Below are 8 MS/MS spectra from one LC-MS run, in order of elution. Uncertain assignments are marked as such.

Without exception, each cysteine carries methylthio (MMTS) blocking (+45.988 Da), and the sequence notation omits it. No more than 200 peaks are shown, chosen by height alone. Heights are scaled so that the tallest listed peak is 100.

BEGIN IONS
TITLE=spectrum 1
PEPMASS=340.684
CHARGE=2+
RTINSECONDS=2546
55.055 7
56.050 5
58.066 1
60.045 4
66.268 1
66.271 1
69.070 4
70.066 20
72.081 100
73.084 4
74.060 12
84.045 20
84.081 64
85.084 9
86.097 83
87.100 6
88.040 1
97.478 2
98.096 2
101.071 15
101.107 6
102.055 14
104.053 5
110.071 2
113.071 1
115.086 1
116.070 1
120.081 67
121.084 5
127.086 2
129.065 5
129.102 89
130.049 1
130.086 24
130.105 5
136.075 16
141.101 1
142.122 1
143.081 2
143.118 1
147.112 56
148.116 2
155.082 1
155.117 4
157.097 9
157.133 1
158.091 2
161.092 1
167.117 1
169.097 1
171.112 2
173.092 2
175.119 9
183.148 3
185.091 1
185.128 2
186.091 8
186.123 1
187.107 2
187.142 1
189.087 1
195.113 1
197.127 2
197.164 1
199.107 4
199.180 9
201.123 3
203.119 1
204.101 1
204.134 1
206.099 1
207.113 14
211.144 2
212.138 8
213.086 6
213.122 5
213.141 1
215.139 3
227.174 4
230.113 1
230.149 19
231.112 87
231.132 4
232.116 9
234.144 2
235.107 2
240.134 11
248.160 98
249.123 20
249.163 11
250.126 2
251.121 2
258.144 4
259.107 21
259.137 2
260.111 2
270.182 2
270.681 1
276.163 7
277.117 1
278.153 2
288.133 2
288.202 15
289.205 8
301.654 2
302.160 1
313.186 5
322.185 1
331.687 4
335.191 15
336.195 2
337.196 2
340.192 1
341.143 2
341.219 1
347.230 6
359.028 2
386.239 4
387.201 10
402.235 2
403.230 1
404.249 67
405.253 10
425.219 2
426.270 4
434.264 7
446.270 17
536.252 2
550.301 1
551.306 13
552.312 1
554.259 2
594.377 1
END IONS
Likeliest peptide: unassigned

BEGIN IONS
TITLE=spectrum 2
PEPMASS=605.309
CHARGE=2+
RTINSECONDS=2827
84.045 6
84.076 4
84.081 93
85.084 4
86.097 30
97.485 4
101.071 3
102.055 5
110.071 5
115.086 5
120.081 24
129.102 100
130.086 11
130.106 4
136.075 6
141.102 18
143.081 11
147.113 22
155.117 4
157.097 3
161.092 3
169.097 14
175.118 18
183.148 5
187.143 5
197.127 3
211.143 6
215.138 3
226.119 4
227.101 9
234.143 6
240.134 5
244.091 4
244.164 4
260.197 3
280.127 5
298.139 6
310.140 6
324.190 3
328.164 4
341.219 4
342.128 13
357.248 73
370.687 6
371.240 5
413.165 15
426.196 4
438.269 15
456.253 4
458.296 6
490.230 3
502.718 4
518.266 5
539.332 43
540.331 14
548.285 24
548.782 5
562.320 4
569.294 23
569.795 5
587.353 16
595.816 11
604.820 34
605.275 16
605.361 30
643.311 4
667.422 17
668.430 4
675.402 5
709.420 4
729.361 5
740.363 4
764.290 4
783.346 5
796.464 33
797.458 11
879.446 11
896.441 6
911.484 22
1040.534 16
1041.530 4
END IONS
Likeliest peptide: unassigned

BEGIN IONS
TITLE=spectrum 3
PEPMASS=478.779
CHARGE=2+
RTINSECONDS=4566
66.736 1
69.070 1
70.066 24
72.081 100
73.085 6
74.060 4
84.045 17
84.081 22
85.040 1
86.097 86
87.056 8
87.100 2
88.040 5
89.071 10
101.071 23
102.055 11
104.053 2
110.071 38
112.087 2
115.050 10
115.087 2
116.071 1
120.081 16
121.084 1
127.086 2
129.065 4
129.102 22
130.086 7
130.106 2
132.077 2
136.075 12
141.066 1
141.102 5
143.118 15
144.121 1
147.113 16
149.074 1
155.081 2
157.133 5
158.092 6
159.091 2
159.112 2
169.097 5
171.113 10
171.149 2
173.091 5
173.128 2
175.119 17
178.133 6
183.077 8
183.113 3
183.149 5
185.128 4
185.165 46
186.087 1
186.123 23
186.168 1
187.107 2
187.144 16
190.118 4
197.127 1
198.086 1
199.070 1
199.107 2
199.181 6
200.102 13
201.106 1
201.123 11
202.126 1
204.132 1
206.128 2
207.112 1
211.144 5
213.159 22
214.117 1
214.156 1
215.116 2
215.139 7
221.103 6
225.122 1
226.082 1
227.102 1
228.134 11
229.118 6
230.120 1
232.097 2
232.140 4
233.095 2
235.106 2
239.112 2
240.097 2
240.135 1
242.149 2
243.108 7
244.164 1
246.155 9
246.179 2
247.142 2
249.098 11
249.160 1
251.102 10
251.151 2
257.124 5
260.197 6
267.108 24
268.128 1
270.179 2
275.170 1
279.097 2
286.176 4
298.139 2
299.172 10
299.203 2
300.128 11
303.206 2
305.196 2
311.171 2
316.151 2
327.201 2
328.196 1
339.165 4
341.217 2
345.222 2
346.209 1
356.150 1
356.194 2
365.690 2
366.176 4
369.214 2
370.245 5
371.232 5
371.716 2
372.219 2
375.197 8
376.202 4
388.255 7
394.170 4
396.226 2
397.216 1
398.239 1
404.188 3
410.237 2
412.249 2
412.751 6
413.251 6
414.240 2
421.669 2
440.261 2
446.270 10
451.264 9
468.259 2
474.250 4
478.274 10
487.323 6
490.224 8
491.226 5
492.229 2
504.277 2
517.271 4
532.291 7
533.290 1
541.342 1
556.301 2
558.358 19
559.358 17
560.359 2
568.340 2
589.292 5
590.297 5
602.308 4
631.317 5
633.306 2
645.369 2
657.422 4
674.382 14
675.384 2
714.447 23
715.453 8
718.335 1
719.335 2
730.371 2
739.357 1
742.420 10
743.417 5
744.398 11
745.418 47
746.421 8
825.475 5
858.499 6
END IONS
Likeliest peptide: TLPLASQAR
Probability correct: 30%
Fragment annotation:
  86.10 immonium L/I
  70.07 immonium P
  101.07 immonium Q
  175.12 y1
  84.05 immonium Q-NH3
  187.14 a2
  742.42 y7
  246.16 y2
  215.14 b2
  158.09 y1-NH3
  743.42 y7 iso1
  74.06 a1
  87.10 immonium L/I iso1
  112.09 immonium R-NH3
  645.37 y6
  371.72 y7²⁺
  197.13 b2-H2O

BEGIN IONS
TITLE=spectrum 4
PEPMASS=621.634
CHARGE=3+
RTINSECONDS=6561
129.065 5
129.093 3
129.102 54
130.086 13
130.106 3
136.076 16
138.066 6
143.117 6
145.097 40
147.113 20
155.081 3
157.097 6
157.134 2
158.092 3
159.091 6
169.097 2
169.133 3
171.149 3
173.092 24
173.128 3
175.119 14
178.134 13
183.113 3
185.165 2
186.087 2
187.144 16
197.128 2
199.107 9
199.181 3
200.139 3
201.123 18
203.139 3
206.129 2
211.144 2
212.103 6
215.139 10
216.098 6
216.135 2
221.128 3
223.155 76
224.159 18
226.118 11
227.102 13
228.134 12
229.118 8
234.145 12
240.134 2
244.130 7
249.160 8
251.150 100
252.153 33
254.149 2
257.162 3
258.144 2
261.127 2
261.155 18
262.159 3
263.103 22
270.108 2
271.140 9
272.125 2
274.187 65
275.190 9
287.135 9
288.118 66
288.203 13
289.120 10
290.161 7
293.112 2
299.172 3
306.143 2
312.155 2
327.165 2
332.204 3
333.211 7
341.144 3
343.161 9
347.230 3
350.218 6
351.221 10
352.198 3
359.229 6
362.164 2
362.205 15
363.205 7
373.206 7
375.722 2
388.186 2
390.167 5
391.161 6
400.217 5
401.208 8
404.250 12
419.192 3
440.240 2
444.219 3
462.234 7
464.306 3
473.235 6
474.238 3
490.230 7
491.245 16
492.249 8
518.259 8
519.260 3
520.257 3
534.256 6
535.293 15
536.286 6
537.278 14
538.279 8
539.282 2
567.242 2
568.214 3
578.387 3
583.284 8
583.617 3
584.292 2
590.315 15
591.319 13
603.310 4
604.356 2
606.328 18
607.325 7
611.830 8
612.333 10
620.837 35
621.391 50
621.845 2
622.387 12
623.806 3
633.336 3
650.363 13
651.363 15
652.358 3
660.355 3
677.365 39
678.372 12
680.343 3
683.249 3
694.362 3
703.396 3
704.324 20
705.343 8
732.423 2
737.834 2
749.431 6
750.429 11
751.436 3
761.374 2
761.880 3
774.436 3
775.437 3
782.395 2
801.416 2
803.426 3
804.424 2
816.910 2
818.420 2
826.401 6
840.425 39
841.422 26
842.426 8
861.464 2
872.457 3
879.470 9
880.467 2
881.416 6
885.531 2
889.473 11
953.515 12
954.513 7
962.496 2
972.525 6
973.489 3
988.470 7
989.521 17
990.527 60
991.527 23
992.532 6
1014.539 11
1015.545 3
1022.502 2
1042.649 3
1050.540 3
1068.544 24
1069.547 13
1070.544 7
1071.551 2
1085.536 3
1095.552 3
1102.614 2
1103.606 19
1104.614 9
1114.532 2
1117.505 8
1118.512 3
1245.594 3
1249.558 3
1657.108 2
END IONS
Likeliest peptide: no confident match

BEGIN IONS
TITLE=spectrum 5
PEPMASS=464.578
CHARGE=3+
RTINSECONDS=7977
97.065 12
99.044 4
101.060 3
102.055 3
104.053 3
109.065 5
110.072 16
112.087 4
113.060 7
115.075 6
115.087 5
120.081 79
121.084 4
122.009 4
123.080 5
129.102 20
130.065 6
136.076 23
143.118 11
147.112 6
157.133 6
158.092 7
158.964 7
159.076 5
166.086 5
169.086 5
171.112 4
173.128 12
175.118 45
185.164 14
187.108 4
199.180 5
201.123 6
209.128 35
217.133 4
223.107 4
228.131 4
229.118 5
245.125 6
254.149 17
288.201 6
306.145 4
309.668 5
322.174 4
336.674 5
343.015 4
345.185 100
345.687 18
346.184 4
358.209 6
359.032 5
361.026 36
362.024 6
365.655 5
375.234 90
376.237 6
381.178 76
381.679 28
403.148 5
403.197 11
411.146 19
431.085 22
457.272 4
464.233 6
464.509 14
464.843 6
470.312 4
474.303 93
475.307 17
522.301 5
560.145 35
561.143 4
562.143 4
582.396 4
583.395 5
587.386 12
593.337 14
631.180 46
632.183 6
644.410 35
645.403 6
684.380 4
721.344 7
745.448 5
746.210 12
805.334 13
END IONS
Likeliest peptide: unidentified

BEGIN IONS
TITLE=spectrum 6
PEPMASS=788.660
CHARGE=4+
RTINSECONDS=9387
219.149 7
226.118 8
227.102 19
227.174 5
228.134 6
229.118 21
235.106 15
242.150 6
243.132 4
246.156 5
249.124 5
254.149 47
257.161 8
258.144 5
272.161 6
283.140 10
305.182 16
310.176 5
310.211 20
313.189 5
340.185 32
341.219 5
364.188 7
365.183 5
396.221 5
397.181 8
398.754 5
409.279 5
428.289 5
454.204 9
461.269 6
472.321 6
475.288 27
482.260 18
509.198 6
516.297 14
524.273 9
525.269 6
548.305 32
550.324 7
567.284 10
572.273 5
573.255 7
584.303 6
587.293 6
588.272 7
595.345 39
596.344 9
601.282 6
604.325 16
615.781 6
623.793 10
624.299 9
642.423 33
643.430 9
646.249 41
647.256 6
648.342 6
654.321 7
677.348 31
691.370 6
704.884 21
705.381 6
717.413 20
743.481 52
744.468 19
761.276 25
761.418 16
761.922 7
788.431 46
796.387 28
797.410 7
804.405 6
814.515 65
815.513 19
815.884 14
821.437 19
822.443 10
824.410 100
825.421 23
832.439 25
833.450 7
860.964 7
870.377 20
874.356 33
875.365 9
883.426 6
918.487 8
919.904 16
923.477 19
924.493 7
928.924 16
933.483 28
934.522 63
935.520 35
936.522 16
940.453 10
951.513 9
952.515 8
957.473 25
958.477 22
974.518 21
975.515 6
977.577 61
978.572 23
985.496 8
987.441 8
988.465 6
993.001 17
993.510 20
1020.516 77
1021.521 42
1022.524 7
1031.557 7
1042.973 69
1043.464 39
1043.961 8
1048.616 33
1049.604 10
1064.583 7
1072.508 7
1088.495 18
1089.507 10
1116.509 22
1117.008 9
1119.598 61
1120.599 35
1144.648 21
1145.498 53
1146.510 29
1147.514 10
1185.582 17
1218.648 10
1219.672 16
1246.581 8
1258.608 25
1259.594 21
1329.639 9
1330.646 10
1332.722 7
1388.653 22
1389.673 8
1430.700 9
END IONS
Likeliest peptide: not identified

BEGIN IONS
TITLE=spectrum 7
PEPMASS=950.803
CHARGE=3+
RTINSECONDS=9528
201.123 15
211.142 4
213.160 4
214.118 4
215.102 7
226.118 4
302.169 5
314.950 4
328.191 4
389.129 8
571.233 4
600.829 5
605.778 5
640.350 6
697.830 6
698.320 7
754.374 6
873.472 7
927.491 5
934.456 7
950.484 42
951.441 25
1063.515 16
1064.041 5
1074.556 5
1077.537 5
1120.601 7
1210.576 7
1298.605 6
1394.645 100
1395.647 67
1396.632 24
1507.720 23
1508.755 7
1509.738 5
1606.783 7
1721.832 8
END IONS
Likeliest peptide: none found

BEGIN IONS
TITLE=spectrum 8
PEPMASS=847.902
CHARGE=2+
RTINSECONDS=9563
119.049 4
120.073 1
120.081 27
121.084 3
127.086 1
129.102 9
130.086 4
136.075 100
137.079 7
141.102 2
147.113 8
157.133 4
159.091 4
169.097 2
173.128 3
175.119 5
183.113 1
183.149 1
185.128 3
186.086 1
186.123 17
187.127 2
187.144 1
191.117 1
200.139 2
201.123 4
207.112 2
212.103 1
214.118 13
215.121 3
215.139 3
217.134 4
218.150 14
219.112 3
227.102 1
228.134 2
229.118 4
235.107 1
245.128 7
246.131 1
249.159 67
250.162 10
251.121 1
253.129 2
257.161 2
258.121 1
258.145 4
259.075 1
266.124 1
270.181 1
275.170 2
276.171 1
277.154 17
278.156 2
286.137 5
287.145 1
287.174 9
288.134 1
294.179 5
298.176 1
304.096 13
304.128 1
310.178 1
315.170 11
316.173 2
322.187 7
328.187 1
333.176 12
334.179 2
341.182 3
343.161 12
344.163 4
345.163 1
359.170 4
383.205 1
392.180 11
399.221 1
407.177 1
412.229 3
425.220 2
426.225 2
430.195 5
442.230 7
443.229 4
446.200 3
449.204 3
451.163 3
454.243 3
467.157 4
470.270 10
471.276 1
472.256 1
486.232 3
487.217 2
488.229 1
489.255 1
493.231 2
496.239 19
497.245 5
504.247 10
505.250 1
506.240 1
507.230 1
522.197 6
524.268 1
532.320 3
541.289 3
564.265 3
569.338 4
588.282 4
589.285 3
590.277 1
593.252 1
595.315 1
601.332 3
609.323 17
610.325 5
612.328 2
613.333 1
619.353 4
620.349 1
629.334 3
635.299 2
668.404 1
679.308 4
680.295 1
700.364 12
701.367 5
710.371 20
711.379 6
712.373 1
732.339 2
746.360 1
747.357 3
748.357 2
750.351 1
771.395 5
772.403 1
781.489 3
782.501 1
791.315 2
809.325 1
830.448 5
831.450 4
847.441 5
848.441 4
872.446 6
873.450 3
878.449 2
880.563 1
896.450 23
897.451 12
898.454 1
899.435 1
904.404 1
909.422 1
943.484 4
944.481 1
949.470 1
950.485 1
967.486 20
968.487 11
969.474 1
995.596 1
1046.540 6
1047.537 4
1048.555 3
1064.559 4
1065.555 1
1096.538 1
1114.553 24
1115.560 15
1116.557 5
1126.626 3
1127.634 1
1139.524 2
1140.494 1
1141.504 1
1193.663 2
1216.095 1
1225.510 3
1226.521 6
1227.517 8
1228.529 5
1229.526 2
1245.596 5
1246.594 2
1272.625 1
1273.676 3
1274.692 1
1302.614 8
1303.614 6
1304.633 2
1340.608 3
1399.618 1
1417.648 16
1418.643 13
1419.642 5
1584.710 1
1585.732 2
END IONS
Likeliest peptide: unidentified

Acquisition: Sample: Saccharomyces cerevisiae. Recorded for this sample: material: whole cell lysate, affinity pulldown eluate; medium: YPD; time: mid-exponential phase. The digest was prepared with trypsin. Source instrument: Q Exactive.